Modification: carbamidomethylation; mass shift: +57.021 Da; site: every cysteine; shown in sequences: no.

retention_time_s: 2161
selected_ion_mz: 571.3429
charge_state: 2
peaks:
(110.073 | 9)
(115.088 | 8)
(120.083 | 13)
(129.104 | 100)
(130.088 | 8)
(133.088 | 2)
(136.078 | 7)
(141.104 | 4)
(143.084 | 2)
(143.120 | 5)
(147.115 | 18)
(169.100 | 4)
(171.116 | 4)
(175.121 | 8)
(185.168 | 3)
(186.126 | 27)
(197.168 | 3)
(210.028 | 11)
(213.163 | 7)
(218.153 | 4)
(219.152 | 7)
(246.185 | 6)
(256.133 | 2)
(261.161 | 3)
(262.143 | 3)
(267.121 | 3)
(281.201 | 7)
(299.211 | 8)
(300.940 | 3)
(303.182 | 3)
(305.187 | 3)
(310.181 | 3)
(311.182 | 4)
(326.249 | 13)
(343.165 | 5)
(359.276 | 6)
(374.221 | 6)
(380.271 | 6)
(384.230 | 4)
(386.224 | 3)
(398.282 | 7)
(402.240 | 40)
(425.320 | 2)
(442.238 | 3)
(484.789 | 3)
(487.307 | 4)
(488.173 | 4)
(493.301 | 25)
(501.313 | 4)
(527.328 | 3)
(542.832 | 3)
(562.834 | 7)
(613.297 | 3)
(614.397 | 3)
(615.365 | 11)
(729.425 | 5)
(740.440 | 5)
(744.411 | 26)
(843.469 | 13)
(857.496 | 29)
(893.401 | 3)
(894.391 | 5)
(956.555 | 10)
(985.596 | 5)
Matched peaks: 147.12 is y1 +K | 218.15 is y2 +A | 305.19 is y3 +S | 402.24 is y4 +P | 501.31 is y5 +V | 614.40 is y6 +L | 729.43 is y7 +D | 843.47 is y8 +N | 956.56 is y9 +I | 542.83 is y10^2+ +K | 186.13 is b2 +GK | 299.21 is b3 +I | 740.44 is b7 | 129.10 is y1-H2O | 130.09 is y1-NH3 | 384.23 is y4-H2O | 169.10 is b2-NH3 | 281.20 is b3-H2O | 256.13 is b5-NH3^2+ | 343.17 is internal IND | 442.24 is internal NDLV
Best hit: GKINDLVPSAK
How sure: very high
Competing matches: none
Matched intensity: 49%
Bond coverage: 10 of 10
Protein match: Holliday junction branch migration complex subunit RuvA (ruvA, A0A1D2L474)
Organism: Brochothrix thermosphacta
Neutral mass: 1140.671 Da

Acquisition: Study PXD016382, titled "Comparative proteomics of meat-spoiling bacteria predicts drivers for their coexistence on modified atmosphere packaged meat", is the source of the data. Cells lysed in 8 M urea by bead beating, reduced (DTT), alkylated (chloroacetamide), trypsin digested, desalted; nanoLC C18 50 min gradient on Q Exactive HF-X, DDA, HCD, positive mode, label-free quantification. Conditions of this sample: material: bacterial cells; medium: meat simulation medium; time: exponential growth phase. Digested with trypsin. Mass spectrometer Q Exactive HF-X, fragmentation HCD.